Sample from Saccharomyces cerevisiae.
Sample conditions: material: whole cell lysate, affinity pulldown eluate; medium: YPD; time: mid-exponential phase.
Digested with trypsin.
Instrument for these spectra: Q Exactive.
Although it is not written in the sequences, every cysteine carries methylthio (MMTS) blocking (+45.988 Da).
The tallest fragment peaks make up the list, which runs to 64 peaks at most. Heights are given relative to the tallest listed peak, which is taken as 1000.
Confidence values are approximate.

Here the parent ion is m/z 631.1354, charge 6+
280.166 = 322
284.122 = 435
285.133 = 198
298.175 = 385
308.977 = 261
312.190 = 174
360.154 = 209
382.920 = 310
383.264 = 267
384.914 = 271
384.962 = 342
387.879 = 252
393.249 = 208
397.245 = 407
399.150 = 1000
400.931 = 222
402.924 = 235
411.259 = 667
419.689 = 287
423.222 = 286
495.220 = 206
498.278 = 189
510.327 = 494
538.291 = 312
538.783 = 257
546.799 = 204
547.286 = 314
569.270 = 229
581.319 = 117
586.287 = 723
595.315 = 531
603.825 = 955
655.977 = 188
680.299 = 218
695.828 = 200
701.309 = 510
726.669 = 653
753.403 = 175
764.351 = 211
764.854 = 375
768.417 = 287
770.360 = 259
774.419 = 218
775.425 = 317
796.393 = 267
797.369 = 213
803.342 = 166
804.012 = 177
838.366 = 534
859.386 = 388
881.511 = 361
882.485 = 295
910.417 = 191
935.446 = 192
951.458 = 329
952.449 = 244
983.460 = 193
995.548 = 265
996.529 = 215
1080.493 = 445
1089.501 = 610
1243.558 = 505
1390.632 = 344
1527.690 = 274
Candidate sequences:
#1 IPTVVQDKNPNPADDPDFYKHFYELHDYFEK (confidence 99%)
PTMs: none
Elemental formula: C176H245N41O53
Source protein: Carboxypeptidase S (CPS1, P27614)
Species: Saccharomyces cerevisiae
Precursor neutral mass: 3780.769 Da
Peak annotations:
280.166 = 322 [int. PTV-H2O]
284.122 = 435 [int. PAD]
285.133 = 198 [y4-NH3++]
298.175 = 385 [int. PTV]
308.977 = 261 [unassigned]
312.190 = 174 [b3+]
360.154 = 209 [int. PDF]
382.920 = 310 [unassigned]
383.264 = 267 [a4+]
384.914 = 271 [unassigned]
384.962 = 342 [unassigned]
387.879 = 252 [unassigned]
393.249 = 208 [b4-H2O+]
397.245 = 407 [int. PTVV]
399.150 = 1000 [int. PADD]
400.931 = 222 [unassigned]
402.924 = 235 [unassigned]
411.259 = 667 [b4+]
419.689 = 287 [y6++]
423.222 = 286 [y3+]
495.220 = 206 [int. ELHD]
498.278 = 189 [b9++]
510.327 = 494 [b5+]
538.291 = 312 [b10-NH3++]
538.783 = 257 [unassigned]
546.799 = 204 [b10++]
547.286 = 314 [unassigned]
569.270 = 229 [unassigned]
581.319 = 117 [unassigned]
586.287 = 723 [y4+]
595.315 = 531 [b11-NH3++]
603.825 = 955 [b11++]
655.977 = 188 [y14+++]
680.299 = 218 [unassigned]
695.828 = 200 [y10++]
701.309 = 510 [y5+]
726.669 = 653 [y16+++]
753.403 = 175 [b7+]
764.351 = 211 [y11++]
764.854 = 375 [y11++ isotope]
768.417 = 287 [unassigned]
770.360 = 259 [unassigned]
774.419 = 218 [unassigned]
775.425 = 317 [unassigned]
796.393 = 267 [unassigned]
797.369 = 213 [unassigned]
803.342 = 166 [y18+++]
804.012 = 177 [unassigned]
838.366 = 534 [y6+]
859.386 = 388 [y20+++]
881.511 = 361 [b8+]
882.485 = 295 [unassigned]
910.417 = 191 [unassigned]
935.446 = 192 [unassigned]
951.458 = 329 [y7+]
952.449 = 244 [unassigned]
983.460 = 193 [y14++]
995.548 = 265 [b9+]
996.529 = 215 [unassigned]
1080.493 = 445 [y8+]
1089.501 = 610 [y16++]
1243.558 = 505 [y9+]
1390.632 = 344 [y10+]
1527.690 = 274 [y11+]